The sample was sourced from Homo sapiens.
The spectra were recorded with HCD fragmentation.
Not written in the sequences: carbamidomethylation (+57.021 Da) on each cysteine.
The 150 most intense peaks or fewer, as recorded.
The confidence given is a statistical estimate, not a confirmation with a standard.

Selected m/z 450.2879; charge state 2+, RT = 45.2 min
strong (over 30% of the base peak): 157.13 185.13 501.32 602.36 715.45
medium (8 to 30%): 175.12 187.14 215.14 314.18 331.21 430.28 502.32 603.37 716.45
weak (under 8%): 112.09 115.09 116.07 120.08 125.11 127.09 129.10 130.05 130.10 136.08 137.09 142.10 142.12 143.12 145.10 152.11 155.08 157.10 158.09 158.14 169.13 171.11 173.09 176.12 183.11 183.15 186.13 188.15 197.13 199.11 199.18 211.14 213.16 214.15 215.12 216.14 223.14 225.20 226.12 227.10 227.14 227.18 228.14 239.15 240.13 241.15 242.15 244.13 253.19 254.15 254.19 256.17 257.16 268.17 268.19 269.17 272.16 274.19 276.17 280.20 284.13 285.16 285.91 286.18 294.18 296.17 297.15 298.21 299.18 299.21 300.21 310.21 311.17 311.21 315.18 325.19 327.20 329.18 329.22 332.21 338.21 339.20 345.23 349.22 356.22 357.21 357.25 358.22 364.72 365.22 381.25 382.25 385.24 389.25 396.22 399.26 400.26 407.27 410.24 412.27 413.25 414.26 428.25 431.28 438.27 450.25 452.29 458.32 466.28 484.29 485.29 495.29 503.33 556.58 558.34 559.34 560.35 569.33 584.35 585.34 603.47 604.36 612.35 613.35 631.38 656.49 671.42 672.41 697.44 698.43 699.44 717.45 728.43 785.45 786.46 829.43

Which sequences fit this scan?
#1 ALITAVGVR [firm, 99%]

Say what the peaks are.
112.09 (imm(R-NH3)); 129.10 (internal-VG-CO); 143.12 (internal-AV-CO); 145.10 (internal-TA-CO); 155.08 (internal-TA-H2O); 157.10 (internal-VG); 157.13 (a2); 158.09 (y1-NH3); 158.14 (a2+i); 171.11 (internal-AV); 173.09 (internal-TA); 175.12 (y1); 176.12 (y1+i); 185.13 (b2); 186.13 (b2+i); 187.14 (internal-IT-CO); 188.15 (internal-IT-CO+i); 197.13 (internal-IT-H2O); 199.18 (internal-LI-CO); 215.14 (internal-IT); 216.14 (internal-IT+i); 227.18 (internal-LI); 228.14 (internal-AVG); 254.15 (internal-TAV-H2O); 256.17 (internal-VGV); 257.16 (y2-NH3); 268.17 (internal-ITA-H2O); 269.17 (internal-ITA-H2O+i); 272.16 (internal-TAV); 274.19 (y2); 280.20 (b3-H2O); 286.18 (internal-ITA); 298.21 (b3); 314.18 (y3-NH3); 315.18 (y3-NH3+i); 327.20 (internal-AVGV); 329.18 (internal-TAVG); 331.21 (y3); 332.21 (y3+i); 349.22 (y7-H2O^2); 381.25 (b4-H2O); 385.24 (internal-ITAV); 399.26 (b4); 412.27 (y4-H2O); 413.25 (y4-NH3); 414.26 (y4-NH3+i); 430.28 (y4); 431.28 (y4+i); 452.29 (b5-H2O); 484.29 (y5-NH3); 485.29 (y5-NH3+i); 501.32 (y5); 502.32 (y5+i); 503.33 (y5+2i); 584.35 (y6-H2O); 585.34 (y6-NH3); 602.36 (y6); 603.37 (y6+i); 697.44 (y7-H2O); 715.45 (y7); 716.45 (y7+i); 717.45 (y7+2i)

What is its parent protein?
Hexokinase-1 (HK1, P19367), residues 902 to 910.